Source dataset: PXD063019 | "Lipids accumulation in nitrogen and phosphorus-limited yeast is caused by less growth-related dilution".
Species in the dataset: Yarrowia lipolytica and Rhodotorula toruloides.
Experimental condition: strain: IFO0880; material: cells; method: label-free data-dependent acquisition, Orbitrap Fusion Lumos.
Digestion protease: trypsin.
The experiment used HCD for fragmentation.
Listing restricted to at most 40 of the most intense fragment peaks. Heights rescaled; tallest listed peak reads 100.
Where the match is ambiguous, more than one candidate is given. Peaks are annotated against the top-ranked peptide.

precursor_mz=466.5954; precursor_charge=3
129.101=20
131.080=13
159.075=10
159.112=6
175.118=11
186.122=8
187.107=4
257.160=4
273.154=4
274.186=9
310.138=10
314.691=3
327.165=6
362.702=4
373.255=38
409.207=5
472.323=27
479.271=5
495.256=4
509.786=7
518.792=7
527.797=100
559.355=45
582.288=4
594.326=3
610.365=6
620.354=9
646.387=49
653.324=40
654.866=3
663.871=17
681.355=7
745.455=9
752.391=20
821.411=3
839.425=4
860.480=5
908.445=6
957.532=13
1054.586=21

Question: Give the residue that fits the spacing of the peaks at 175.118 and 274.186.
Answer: The gap is 99.068, which matches valine (V), residue mass 99.068.

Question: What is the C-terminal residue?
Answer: That is arginine (R).

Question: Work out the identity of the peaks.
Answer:
| m/z | ion |
|---|---|
| 131.08 | a2 |
| 159.08 | b2 |
| 159.11 | internal VS-28 |
| 175.12 | y1 |
| 186.12 | internal GK |
| 187.11 | internal VS |
| 257.16 | y2-17 |
| 273.15 | internal SGK |
| 274.19 | y2 |
| 310.14 | internal PPD |
| 314.69 | y6-18^2 |
| 327.17 | b7^2 |
| 373.26 | y3 |
| 409.21 | internal PPDV |
| 472.32 | y4 |
| 479.27 | y9^2 |
| 518.79 | y10-18^2 |
| 527.80 | y10^2 |
| 559.36 | y5 |
| 620.35 | y12^2 |
| 646.39 | y6 |
| 653.32 | b7 |
| 654.87 | y13-18^2 |
| 663.87 | y13^2 |
| 745.46 | y7 |
| 752.39 | b8 |
| 821.41 | b9-18 |
| 839.43 | b9 |
| 860.48 | y8 |
| 908.45 | b10-18 |
| 957.53 | y9 |
| 1054.59 | y10 |

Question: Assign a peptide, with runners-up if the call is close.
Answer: ASGKPPDVSSVVVR
Match confidence: firm
Competing matches: none

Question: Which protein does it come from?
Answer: RHTO0S12e05116g1_1 (RHTO0S_12e05116g, A0A061B996, Rhodotorula toruloides), residues 42 to 55 (not unique: other genes encoding it, 2).

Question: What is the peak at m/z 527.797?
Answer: m/z 527.797 represents y10^2, namely the last 10 residues (PPDVSSVVVR), charge 2+.

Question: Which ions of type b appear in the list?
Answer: b2, b7, b8 and b9.

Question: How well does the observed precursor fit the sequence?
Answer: Against the calculated m/z of 466.5964, the error is -2.2 ppm.